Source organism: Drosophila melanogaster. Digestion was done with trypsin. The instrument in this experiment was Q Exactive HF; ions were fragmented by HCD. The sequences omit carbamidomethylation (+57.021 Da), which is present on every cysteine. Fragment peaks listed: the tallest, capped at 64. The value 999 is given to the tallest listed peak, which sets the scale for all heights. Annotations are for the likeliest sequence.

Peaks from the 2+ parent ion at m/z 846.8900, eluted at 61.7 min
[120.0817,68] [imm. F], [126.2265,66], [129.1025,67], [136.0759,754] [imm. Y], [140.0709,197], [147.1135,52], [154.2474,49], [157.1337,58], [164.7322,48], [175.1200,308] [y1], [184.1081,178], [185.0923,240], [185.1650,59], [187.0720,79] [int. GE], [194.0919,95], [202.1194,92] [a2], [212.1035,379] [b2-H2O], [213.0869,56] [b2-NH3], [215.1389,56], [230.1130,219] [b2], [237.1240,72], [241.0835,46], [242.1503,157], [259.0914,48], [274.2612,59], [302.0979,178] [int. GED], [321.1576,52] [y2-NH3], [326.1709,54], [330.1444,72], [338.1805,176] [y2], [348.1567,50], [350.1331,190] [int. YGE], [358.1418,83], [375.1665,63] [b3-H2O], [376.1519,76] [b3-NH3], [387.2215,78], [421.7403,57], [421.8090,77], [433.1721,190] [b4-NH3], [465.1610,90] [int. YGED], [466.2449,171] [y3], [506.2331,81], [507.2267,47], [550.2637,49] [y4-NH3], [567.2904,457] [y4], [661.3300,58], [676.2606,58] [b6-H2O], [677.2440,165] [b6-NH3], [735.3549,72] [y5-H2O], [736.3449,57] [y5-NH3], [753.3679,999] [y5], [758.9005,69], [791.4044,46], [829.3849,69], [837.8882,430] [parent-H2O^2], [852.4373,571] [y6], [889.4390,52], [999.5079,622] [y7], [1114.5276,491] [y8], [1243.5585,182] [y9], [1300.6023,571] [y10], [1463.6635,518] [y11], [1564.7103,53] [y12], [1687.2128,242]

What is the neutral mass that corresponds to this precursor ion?
Computed: 1691.765 Da. Method: (m/z − 1.00728) × 2.

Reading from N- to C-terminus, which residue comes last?
Residue: arginine (R).

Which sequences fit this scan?
QTYGEDFVWTQYR, secure, 99%

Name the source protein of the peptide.
Small ribosomal subunit protein mS40 (mRpS18B, Q9VIN9), residues 83 to 95.